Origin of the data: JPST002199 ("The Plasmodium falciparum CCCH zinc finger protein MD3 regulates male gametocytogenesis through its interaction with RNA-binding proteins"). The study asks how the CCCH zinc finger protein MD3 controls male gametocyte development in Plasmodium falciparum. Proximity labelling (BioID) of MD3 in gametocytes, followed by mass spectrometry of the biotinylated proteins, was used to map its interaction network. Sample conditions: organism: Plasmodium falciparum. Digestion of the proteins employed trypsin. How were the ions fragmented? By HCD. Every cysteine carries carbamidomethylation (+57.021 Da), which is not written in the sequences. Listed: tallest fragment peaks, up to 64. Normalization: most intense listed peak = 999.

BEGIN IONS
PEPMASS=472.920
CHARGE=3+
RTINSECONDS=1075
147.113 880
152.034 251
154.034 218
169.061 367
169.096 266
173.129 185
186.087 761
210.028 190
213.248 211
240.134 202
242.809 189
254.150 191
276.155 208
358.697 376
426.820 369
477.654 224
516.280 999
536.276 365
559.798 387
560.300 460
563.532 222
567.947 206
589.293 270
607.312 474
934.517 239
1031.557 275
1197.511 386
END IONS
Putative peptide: GQLSPAQKAPYEK
How sure: very high, 99%
Mods: none
Chemical formula: C63H101N17O20
Explained intensity: 64%
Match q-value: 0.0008
Cleavage: one end was not made by the enzyme
Ion assignments: 147.113 -> y1; 276.155 -> y2; 536.276 -> y4; 607.312 -> y5; 934.517 -> y8; 1031.557 -> y9; 516.280 -> y9(2+); 559.798 -> y10(2+); 186.087 -> b2; 589.293 -> y5-H2O; 169.061 -> b2-NH3; 169.096 -> internal PA; 560.300 -> y10(2+)+i